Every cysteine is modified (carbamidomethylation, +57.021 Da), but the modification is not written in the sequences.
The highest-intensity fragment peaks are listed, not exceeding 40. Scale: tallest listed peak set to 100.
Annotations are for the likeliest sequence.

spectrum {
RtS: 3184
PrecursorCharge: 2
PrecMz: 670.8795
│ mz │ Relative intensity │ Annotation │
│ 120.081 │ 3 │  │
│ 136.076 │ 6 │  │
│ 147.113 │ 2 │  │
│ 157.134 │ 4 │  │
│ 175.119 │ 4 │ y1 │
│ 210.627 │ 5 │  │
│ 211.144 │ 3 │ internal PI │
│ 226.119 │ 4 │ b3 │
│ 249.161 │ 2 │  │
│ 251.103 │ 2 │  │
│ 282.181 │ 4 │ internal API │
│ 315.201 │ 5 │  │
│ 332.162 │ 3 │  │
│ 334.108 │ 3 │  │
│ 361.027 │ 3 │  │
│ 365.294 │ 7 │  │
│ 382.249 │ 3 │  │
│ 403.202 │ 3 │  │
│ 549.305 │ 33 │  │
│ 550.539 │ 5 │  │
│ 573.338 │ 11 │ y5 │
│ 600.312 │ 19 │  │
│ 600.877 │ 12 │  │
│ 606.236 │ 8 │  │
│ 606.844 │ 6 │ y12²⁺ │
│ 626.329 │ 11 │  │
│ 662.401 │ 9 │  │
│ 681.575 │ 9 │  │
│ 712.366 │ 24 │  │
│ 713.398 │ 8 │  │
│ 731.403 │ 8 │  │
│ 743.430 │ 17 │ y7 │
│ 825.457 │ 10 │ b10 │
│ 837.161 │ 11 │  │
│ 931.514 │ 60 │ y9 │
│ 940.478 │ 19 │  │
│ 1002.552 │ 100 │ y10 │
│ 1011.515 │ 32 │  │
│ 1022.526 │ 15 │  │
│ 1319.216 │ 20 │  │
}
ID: GAPIASTGLGLLDR
Match probability: 99%
Could also be: none
Modifications: none; Precursor mass error: -1.1 ppm; Share of listed intensity explained: 43%; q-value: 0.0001; Protein match: Uncharacterized protein (CHLRE_10g443350v5, A0A2K3DAN2); Taxon: Chlamydomonas reinhardtii; Measured neutral mass: 1339.744 Da; Order not fixed by the main ion series: G1-A2, S6-T7, G8-L9, L11-D13
Probably co-isolated: AIM[Oxidation]ADLYPSFAK [z=2] - y1 147.11, b3 332.16, b4 403.20, y5 549.31, y6 712.37, y8 940.48, y9 1011.52

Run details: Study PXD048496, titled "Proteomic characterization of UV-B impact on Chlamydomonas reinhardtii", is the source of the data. In terms of species, the sample is from Chlamydomonas reinhardtii. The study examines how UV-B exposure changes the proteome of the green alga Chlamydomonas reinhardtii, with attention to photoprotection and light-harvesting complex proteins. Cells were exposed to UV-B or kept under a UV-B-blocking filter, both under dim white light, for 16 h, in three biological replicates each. Protein cleavage by trypsin. Mass spectrometer used: Q Exactive HF.